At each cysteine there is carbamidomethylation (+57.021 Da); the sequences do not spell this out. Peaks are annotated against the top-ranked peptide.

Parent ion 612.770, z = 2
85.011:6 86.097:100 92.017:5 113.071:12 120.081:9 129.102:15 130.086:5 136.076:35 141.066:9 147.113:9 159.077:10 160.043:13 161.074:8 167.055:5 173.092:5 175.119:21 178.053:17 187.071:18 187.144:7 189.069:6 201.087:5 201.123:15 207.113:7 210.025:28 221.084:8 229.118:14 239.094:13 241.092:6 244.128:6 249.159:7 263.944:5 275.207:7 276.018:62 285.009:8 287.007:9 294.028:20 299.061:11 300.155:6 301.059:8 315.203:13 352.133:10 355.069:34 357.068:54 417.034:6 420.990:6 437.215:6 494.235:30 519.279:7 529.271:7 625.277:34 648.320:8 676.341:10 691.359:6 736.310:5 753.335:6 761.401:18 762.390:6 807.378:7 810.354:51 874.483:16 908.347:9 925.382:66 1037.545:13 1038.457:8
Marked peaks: 175.119 -> y1; 437.215 -> y3; 494.235 -> y4; 625.277 -> y5; 753.335 -> y6; 810.354 -> y7; 925.382 -> y8; 1038.457 -> y9; 187.071 -> b2; 300.155 -> b3; 736.310 -> y6-NH3; 908.347 -> y8-NH3; 159.077 -> a2; 86.097 -> immonium L/I; 120.081 -> immonium F
Possible sequences:
1) ADIDGQMGFDR, very high, 99%
Theoretical neutral mass: 1223.5241 Da
Matched intensity: 38%
Backbone bonds with an ion: 8 of 10
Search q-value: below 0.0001
Protein match: PvdJ (pvdJ, Q9I181)
Position in protein: 1371-1381
Organism: Pseudomonas aeruginosa
Neutral mass: 1223.525 Da
Apparently also in the isolation window: GMYLLEEDKK [z=2] - 147.113 -> y1; 189.069 -> b2; 275.207 -> y2; 352.133 -> b3; 519.279 -> y4; 648.320 -> y5; 761.401 -> y6; 874.483 -> y7; 1037.545 -> y8

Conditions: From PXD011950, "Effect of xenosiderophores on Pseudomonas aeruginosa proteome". The material is from Pseudomonas aeruginosa PAO1. Cleaved with trypsin. Acquisition was done on Q Exactive.